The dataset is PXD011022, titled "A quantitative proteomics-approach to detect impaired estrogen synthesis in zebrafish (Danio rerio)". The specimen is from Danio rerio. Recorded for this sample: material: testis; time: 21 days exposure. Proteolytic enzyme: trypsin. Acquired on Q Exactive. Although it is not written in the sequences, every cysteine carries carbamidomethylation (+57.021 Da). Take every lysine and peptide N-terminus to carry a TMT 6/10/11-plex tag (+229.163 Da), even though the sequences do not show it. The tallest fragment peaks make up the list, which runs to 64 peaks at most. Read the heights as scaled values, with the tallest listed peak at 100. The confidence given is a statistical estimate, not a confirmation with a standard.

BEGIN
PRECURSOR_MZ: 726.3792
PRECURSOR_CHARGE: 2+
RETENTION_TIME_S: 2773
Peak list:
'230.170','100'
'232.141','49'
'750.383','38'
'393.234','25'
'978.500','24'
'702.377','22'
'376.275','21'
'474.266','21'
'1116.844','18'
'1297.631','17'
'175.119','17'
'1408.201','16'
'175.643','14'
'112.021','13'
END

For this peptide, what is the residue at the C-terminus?
R = arginine.

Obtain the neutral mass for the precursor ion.
The calculation (m/z − 1.00728) × 2 returns 1450.744 Da.

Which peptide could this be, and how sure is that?
#1 YLEDIDIEGR (0.99)

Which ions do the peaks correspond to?
y1 175.119, intact tag 230.170, y2 232.141, b1 393.234, y4 474.266, y6 702.377, b4 750.383, b6 978.500